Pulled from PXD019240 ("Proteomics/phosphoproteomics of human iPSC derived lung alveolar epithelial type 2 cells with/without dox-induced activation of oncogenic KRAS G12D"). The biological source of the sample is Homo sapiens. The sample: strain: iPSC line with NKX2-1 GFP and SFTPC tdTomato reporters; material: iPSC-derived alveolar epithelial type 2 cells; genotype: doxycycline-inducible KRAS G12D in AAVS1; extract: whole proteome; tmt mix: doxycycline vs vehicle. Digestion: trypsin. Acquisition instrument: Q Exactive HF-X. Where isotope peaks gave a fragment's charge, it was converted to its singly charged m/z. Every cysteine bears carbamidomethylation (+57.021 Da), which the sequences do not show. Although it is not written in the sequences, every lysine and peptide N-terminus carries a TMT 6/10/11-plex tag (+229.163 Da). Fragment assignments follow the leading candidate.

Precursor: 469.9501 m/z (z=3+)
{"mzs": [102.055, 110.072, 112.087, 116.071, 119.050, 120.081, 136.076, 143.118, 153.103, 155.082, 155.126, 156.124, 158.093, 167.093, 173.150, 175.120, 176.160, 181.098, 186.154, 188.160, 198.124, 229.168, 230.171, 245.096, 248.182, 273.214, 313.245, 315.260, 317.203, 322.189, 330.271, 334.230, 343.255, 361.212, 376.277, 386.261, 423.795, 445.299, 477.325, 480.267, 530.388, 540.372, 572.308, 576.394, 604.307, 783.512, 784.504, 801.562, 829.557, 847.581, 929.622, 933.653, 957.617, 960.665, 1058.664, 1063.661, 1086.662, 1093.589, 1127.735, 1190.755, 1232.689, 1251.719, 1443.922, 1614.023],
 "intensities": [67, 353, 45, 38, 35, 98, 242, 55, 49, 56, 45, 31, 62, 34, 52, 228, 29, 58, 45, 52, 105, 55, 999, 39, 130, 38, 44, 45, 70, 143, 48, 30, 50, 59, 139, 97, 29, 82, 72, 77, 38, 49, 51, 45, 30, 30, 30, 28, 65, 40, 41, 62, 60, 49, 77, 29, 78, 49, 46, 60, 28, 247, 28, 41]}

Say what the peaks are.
{"y_1": 175.120, "y_2": 322.189, "b_1": 343.255, "b_3": 829.557, "b_4": 957.617, "b_5": 1086.662, "y_1-NH3": 158.093, "a_1": 315.260, "a_3": 801.562, "a_4": 929.622, "a_5": 1058.664, "E immonium": 102.055, "R-NH3 immonium": 112.087, "F immonium": 120.081, "cleaved tag": 230.171}

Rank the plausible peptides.
LKEQEFR
Probability: 98%
Alternative assignments: n/a

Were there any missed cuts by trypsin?
Cleavage did not occur after K2; the total is 1.

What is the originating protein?
Golgin subfamily A member 4 (GOLGA4, Q13439), residues 2124 to 2130.

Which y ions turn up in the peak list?
y1 and y2.